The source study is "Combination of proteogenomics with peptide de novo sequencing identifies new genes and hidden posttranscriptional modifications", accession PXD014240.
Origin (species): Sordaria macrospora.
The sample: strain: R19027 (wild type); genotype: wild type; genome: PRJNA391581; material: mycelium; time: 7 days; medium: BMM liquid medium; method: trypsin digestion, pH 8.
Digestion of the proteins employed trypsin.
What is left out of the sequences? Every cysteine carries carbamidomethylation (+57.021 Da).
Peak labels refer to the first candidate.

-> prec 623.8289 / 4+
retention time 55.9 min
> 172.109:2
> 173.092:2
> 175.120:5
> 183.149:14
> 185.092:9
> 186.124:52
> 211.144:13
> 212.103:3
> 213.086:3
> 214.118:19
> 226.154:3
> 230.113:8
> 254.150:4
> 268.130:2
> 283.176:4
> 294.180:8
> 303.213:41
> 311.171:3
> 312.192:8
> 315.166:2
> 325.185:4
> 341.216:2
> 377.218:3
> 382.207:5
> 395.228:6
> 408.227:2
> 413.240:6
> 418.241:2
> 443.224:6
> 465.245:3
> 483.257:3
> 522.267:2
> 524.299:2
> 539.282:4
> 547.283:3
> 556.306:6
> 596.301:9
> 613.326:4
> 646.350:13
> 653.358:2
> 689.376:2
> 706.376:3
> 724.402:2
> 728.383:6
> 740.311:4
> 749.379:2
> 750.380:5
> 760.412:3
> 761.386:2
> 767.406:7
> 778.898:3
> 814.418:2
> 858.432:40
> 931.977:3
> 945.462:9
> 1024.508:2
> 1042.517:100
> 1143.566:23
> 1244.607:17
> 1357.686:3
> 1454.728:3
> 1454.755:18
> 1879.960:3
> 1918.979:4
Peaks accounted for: 173.092 is AT internal | 175.120 is y1+ | 183.149 is PL-CO internal | 185.092 is PS internal | 186.124 is a2+ | 211.144 is PL internal | 212.103 is GPG internal | 213.086 is PD internal | 214.118 is b2+ | 230.113 is TGA internal | 254.150 is PGV internal | 294.180 is TPL-H2O internal | 303.213 is y2+ | 311.171 is GPGV internal | 312.192 is TPL internal | 315.166 is b3+ | 325.185 is LGPG internal | 413.240 is TPLT internal | 418.241 is y3+ | 443.224 is b5+ | 539.282 is b6-NH3+ | 547.283 is y4+ | 556.306 is b6+ | 596.301 is b7-NH3+ | 613.326 is b7+ | 646.350 is y5+ | 750.380 is b9-NH3+ | 760.412 is y23+++ | 761.386 is y6+ | 767.406 is b9+ | 858.432 is y7+ | 931.977 is y18-NH3++ | 945.462 is y8+ | 1024.508 is y9-H2O+ | 1042.517 is y9+ | 1143.566 is y10+ | 1244.607 is y11+ | 1357.686 is y12+ | 1454.755 is y13+ | 1879.960 is y18+ | 1918.979 is y19-H2O+
Call: NVTGALGPGVATPLTTPSPDVEDKR
Conf.: high, 99%
Also possible: none in contention
Elemental formula: C107H178N30O38
Error: -2.1 ppm
Bond coverage: 19 of 24
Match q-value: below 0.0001
Source protein: PH domain-containing protein (SMACR_06313, A0A8S9A2Y7)